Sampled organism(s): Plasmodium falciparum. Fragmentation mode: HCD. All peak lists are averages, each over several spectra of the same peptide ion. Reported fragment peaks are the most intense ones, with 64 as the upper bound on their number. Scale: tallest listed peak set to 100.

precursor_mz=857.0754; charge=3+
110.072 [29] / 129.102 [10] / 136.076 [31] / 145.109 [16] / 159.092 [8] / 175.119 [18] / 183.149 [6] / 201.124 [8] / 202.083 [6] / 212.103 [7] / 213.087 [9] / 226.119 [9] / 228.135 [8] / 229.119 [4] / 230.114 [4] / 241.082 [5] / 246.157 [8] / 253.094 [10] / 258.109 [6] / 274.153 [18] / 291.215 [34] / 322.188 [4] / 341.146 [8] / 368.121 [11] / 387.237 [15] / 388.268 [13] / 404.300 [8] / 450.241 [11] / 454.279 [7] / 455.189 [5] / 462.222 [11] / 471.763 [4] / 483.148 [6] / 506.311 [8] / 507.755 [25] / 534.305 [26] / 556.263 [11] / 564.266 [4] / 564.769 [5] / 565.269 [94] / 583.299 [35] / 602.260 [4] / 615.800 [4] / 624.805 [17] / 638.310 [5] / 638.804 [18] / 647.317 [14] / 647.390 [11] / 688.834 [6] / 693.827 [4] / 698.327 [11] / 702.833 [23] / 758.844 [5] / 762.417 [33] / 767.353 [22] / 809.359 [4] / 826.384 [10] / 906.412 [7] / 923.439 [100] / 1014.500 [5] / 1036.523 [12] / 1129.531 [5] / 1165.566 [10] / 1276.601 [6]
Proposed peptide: [+144.1021]-EIFIDHDDFQEIPQDNFFR, very strong
Mods: an iTRAQ 4-plex tag on the N-terminus | Calculated monoisotopic mass: 2568.2043 Da | Matched intensity: 79% | Residues the ladder does not order: N16-F17
Fragment annotation: 175.119 y1 +R; 322.188 y2 +F; 583.299 y4 +NF; 698.327 y5 +D; 826.384 y6 +Q; 923.439 y7 +P; 462.222 y7++; 1036.523 y8 +I; 1165.566 y9 +E; 647.317 y10++ +Q; 274.153 b1 +[+144.1021]-E; 387.237 b2 +I; 534.305 b3 +F; 647.390 b4 +I; 762.417 b5 +D; 450.241 b6++ +H; 1014.500 b7 +D; 507.755 b7++; 1129.531 b8 +D; 565.269 b8++; 1276.601 b9 +F; 638.804 b9++; 702.833 b10++ +Q; 767.353 b11++ +E; 809.359 y6-NH3; 906.412 y7-NH3; 638.310 y10-H2O++; 556.263 b8-H2O++; 693.827 b10-H2O++; 758.844 b11-NH3++; 246.157 a1; 506.311 a3; 201.124 internal ID-CO; 226.119 internal PQ; 229.119 internal ID; 230.114 internal QE-CO; 253.094 internal DH; 258.109 internal QE; 341.146 internal PQD; 368.121 internal DHD; 455.189 internal PQDN; 483.148 internal DHDD; 602.260 internal PQDNF; 110.072 Imm-H; 145.109 whole tag